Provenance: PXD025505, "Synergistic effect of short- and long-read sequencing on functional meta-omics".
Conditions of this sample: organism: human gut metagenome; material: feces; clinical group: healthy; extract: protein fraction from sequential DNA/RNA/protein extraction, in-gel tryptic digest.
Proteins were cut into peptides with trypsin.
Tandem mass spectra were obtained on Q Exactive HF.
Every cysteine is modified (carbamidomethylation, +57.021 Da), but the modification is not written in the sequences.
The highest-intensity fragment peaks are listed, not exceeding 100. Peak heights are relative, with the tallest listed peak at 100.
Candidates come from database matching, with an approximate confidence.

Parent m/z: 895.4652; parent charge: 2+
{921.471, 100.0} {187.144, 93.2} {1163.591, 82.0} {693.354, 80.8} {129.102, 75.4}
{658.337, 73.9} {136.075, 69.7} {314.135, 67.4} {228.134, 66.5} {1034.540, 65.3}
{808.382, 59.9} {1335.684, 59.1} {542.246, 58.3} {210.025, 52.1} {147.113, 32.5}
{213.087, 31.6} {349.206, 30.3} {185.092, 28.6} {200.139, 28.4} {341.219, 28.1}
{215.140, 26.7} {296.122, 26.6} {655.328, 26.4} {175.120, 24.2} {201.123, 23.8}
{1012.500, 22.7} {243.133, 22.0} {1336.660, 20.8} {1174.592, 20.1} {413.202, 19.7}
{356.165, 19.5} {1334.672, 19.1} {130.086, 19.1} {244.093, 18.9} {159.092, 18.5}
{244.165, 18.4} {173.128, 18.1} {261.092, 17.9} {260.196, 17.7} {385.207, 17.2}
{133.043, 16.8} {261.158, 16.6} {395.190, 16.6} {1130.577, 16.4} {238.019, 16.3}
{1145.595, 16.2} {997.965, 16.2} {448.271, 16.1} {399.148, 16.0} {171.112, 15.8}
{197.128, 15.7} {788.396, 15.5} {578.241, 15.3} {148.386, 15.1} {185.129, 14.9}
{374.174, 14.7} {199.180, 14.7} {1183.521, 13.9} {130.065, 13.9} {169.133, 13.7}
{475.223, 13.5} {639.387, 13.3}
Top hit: TIPDTVEIIDGGMVTTK
Chance of being right: 50%
Not ruled out: TIPDTVELIDGGMVTTK (confidence 50%)
Fragment annotation, taking the likeliest candidate:
147.113 → y1
349.206 → y3
448.271 → y4
693.354 → y7
808.382 → y8
921.471 → y9
1034.540 → y10
1163.591 → y11
788.396 → y15(2+)
215.140 → b2
129.102 → y1-18
130.086 → y1-17
1145.595 → y11-18
197.128 → b2-18
187.144 → a2
296.122 → PDT-18 internal
314.135 → PDT internal
413.202 → PDTV internal
542.246 → PDTVE internal
655.328 → PDTVEI internal